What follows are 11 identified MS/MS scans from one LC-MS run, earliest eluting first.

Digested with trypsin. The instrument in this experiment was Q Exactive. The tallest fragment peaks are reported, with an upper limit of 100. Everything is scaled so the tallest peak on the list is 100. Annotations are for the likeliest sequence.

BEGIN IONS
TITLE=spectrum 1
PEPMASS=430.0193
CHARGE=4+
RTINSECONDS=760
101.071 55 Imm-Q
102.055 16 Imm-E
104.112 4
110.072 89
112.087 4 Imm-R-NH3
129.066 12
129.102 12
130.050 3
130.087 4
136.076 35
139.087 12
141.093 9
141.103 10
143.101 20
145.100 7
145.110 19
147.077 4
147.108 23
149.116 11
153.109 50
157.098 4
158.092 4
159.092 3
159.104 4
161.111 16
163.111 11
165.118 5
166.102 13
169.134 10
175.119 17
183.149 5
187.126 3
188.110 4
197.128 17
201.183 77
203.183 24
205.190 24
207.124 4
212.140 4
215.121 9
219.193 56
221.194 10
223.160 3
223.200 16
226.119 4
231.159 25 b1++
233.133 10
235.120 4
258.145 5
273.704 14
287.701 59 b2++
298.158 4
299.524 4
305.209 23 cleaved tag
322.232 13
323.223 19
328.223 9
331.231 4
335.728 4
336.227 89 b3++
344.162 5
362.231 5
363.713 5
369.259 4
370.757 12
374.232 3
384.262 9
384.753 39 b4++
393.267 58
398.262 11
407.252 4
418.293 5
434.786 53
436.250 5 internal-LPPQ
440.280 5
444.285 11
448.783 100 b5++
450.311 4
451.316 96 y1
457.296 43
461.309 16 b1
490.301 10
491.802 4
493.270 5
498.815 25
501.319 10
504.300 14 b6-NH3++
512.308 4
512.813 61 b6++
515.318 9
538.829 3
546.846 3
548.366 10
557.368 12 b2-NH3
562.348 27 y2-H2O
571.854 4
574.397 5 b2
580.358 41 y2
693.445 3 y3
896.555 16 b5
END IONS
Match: (itraq8)-RLPPQQIEK(itraq8)
Reliability: confident
Theoretical neutral mass: 1716.0508 Da
Bond coverage: 8 of 8

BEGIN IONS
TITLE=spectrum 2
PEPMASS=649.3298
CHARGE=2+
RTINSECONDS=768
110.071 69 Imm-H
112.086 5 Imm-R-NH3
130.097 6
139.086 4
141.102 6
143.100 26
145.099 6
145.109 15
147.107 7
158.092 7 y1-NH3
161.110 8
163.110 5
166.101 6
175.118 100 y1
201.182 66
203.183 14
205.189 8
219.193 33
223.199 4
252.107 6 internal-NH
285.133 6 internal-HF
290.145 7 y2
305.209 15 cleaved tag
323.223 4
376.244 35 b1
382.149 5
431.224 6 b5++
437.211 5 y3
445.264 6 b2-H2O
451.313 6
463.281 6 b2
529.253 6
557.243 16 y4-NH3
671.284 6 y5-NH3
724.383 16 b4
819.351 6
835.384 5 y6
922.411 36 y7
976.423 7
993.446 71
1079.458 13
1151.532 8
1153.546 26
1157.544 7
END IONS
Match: (itraq8)-ASFNHFDR
Reliability: confident
Theoretical neutral mass: 1296.6518 Da
Bond coverage: 6 of 7

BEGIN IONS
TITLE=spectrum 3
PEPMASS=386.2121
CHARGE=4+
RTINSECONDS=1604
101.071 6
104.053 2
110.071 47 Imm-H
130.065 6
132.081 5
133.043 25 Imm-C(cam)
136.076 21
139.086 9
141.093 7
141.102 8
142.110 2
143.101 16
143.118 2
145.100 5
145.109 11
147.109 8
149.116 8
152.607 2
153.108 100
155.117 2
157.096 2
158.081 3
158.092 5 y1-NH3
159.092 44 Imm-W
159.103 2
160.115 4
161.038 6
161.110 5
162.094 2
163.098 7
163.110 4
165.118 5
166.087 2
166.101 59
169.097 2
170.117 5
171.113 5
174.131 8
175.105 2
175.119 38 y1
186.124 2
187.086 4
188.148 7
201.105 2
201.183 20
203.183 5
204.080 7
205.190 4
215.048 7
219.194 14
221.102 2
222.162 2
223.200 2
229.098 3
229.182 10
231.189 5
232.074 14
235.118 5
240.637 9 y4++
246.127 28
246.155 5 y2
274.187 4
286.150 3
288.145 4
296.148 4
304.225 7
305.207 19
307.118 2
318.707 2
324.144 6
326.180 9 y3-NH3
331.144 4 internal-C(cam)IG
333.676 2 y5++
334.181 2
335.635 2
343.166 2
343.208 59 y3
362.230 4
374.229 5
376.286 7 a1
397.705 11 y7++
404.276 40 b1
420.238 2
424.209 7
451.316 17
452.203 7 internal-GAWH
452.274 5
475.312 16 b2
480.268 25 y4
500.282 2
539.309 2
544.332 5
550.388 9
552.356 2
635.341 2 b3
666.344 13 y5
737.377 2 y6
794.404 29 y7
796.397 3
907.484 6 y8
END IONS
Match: (itraq8)-VAC(cam)IGAWHPAR
Reliability: confident
Theoretical neutral mass: 1540.8240 Da
Bond coverage: 10 of 10

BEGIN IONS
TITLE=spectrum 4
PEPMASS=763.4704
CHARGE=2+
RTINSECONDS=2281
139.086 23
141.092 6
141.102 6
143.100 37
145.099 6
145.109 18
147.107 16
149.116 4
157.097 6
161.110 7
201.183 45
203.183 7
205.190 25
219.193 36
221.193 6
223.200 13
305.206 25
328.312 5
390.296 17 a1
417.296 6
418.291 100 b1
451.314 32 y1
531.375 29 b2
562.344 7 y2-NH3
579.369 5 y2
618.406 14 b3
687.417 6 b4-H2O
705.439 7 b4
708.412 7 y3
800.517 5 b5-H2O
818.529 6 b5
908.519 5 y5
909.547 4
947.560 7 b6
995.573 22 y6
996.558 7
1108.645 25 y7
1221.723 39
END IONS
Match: (itraq8)-IISSIEQK(itraq8)
Reliability: confident
Theoretical neutral mass: 1524.9337 Da
Bond coverage: 7 of 7

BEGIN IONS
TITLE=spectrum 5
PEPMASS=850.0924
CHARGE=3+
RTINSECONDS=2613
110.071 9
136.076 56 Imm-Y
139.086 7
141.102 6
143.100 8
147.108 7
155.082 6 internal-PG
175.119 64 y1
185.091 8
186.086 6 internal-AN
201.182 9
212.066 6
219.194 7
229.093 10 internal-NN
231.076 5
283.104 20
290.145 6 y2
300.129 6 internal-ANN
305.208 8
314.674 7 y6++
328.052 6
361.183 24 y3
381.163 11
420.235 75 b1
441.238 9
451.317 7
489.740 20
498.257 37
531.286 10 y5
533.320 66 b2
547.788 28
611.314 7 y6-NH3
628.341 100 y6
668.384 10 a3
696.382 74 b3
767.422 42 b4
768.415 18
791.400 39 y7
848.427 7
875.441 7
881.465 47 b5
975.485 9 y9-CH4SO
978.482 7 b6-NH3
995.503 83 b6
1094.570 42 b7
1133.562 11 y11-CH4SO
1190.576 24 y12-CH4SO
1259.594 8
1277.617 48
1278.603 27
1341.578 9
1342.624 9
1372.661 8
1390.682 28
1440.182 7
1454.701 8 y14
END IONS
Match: (itraq8)-DLYANNVLSGGTTM(ox)YPGIADR
Reliability: confident
Theoretical neutral mass: 2547.2582 Da
Bond coverage: 13 of 20

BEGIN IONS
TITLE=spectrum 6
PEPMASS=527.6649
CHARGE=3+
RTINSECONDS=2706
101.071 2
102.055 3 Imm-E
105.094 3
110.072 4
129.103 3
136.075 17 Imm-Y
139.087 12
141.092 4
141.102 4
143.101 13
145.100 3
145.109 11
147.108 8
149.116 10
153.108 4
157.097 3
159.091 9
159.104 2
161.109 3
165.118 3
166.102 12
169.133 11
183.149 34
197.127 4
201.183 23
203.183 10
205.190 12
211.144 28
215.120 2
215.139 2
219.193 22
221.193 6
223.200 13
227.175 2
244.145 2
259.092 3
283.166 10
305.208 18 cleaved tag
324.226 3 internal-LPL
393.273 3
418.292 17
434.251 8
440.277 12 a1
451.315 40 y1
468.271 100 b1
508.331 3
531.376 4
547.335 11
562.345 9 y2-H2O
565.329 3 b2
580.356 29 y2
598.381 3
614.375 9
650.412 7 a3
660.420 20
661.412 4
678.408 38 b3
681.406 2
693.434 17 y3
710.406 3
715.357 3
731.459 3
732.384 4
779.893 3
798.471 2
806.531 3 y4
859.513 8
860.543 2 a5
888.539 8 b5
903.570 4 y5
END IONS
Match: (itraq8)-YPLPLIEK(itraq8)
Reliability: confident
Theoretical neutral mass: 1579.9799 Da
Bond coverage: 7 of 7

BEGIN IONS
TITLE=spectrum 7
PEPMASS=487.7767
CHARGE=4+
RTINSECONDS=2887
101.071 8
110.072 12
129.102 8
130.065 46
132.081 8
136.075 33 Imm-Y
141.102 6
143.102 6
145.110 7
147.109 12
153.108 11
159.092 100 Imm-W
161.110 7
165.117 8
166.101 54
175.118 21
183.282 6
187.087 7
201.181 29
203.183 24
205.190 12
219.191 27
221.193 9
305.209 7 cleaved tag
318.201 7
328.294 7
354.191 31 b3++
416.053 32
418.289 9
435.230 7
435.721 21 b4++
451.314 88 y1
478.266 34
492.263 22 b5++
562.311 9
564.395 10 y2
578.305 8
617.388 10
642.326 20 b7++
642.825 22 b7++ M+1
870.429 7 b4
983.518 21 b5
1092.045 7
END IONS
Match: (itraq8)-MRDYIWNTLK(itraq8)
Reliability: confident
Theoretical neutral mass: 1947.0862 Da
Bond coverage: 6 of 9

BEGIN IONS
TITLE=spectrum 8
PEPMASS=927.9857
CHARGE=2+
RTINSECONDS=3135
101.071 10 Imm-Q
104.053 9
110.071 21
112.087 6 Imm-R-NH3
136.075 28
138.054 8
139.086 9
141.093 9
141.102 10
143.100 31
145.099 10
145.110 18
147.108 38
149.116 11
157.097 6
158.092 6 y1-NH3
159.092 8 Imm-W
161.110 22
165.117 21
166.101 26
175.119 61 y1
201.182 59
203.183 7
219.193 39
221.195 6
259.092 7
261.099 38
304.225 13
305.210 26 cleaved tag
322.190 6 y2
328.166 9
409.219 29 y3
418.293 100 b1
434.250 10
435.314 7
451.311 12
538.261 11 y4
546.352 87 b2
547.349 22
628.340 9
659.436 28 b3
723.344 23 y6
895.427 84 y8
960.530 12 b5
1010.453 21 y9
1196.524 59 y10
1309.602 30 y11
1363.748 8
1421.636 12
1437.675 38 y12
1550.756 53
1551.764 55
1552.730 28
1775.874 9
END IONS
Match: (itraq8)-LQIWDTAGQESFR
Reliability: confident
Theoretical neutral mass: 1853.9579 Da
Bond coverage: 10 of 12

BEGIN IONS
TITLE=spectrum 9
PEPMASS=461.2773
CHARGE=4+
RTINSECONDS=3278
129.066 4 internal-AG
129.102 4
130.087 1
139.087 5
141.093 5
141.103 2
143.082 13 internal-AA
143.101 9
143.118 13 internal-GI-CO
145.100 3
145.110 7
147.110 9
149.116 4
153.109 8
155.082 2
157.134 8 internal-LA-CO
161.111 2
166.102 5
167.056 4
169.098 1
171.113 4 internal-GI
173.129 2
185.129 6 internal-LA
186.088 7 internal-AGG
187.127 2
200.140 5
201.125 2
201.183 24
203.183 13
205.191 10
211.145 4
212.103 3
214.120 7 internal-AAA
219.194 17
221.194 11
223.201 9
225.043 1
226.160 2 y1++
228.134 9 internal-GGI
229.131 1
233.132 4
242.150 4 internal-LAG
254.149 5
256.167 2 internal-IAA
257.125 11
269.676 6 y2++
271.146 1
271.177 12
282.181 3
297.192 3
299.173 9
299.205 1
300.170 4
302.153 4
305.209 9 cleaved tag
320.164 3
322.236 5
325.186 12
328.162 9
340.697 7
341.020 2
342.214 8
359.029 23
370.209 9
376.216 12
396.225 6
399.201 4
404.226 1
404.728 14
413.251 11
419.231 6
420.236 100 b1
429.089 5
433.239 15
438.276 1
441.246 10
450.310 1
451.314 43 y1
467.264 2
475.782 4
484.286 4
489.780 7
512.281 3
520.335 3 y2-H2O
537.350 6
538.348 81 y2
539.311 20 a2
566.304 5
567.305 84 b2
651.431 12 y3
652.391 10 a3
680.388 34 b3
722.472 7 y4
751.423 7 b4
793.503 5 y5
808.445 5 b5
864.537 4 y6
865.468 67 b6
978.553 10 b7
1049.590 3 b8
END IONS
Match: (itraq8)-DFLAGGIAAAISK(itraq8)
Reliability: confident
Theoretical neutral mass: 1841.0872 Da
Bond coverage: 12 of 12

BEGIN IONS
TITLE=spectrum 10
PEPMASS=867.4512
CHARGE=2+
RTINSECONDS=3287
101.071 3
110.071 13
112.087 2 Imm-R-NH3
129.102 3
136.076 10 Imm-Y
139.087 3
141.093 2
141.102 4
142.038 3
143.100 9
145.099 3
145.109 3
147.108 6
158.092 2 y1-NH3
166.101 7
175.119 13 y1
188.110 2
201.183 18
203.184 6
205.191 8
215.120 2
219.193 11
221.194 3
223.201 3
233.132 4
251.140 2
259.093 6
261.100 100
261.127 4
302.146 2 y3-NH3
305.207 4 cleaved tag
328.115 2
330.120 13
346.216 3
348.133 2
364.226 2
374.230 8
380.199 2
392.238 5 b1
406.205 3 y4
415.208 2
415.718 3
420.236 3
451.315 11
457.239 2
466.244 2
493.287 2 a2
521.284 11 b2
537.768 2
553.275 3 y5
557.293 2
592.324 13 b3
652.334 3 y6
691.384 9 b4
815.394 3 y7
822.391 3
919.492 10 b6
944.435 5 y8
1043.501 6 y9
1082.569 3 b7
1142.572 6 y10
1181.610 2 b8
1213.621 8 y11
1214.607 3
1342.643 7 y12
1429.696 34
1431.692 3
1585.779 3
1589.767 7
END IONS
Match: (itraq8)-SEAVVEYVFSGSR
Reliability: confident
Theoretical neutral mass: 1732.8939 Da
Bond coverage: 10 of 12

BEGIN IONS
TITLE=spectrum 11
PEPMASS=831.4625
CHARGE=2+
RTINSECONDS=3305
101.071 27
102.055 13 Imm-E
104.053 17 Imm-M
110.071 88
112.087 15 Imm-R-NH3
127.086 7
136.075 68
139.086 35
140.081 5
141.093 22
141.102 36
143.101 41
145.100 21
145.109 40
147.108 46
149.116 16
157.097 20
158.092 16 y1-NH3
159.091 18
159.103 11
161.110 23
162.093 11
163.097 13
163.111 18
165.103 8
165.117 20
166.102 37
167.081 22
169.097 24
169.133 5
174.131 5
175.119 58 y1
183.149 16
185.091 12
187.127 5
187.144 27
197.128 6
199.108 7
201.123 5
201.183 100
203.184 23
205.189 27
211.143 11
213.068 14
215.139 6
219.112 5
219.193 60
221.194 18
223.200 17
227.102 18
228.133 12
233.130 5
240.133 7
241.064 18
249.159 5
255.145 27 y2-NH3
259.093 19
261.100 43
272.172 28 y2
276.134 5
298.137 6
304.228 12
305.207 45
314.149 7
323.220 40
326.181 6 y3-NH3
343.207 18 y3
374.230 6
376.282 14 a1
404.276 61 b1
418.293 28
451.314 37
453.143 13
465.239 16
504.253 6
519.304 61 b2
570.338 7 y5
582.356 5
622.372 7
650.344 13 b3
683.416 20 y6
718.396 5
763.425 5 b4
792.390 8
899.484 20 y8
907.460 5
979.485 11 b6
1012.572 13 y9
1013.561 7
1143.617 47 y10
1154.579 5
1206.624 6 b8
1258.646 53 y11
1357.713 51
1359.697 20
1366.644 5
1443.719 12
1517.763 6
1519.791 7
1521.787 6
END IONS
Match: (itraq8)-VDMLSEINIAPR
Reliability: confident
Theoretical neutral mass: 1660.9125 Da
Bond coverage: 10 of 11